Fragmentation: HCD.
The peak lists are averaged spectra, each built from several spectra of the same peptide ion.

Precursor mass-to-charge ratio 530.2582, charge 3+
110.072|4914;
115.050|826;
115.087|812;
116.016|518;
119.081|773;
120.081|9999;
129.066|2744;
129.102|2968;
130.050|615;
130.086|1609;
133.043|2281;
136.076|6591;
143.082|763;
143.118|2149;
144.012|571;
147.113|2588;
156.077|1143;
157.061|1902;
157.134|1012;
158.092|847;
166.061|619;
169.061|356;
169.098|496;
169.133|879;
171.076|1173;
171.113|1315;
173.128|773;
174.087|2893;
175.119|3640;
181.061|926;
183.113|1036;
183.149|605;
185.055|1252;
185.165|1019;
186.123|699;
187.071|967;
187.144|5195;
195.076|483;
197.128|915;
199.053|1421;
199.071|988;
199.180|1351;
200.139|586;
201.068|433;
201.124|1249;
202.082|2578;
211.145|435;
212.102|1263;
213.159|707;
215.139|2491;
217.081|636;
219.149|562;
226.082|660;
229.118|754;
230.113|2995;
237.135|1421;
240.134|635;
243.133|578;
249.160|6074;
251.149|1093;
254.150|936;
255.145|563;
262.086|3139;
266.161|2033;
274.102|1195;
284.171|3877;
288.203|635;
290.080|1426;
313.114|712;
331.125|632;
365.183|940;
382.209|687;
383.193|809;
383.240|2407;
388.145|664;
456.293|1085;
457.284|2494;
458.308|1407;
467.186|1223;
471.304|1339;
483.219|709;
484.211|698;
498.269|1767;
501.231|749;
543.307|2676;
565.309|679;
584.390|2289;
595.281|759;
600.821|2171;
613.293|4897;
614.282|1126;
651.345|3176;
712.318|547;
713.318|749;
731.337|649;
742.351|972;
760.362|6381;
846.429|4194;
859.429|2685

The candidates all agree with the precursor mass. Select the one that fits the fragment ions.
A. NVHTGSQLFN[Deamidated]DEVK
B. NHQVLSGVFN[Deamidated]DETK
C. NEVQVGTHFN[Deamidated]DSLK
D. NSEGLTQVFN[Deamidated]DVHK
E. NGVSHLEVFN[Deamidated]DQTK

Candidate D. Count of matched b and y ions: 1 for A, 1 for B, 1 for C, 11 for D and 1 for E.

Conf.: very high
Fragment ions:
* 110.072 = imm H
* 120.081 = imm F
* 129.102 = y1-H2O
* 130.086 = y1-NH3
* 147.113 = y1
* 174.087 = a2
* 185.055 = b2-NH3
* 202.082 = b2
* 266.161 = y2-H2O
* 274.102 = int SEG
* 284.171 = y2
* 313.114 = b3-H2O
* 331.125 = b3
* 383.240 = y3
* 388.145 = b4
* 467.186 = int N[Deamidated]DVH
* 483.219 = b5-H2O
* 498.269 = y4
* 501.231 = b5
* 595.281 = y5-H2O
* 613.293 = y5
* 712.318 = b7-H2O
* 742.351 = y6-H2O
* 760.362 = y6
* 859.429 = y7